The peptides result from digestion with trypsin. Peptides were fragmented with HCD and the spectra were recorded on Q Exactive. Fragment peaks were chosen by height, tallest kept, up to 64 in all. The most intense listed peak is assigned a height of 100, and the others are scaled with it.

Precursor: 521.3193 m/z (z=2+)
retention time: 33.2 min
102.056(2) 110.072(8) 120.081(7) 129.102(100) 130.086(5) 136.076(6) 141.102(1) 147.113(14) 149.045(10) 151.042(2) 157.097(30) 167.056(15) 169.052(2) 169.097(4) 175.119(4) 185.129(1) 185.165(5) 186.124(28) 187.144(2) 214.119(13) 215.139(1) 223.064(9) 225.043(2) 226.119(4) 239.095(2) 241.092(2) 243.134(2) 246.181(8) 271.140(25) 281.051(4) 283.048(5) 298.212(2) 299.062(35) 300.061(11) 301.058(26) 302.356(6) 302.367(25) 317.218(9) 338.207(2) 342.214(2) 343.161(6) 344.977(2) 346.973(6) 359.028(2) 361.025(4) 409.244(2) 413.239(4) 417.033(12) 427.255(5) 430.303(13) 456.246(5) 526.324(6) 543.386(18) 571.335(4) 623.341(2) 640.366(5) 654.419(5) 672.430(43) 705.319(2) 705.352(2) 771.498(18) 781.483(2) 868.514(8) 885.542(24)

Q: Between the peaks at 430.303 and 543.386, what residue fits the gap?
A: The interval measures 113.083 and matches leucine or isoleucine (L/I), residue mass 113.084.

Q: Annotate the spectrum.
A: Imm-E (102.056) | a2 (129.102) | y1-17 (130.086) | y1 (147.113) | b2 (157.097) | int. LA (185.129) | int. VN-28 (186.124) | int. VN (214.119) | int. EI-28 (215.139) | int. EI (243.134) | y2 (246.181) | b3 (271.140) | int. ILA (298.212) | y3 (317.218) | int. NVE (343.161) | int. EILA (427.255) | y4 (430.303) | int. NVEI (456.246) | y5 (543.386) | y6-18 (654.419) | y6 (672.430) | y7 (771.498) | y8-17 (868.514) | y8 (885.542)

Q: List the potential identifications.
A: GVNVEILAVK (prob. 0.99)

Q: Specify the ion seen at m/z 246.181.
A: The ion y2 accounts for m/z 246.181: the last 2 residues (VK), charge 1+.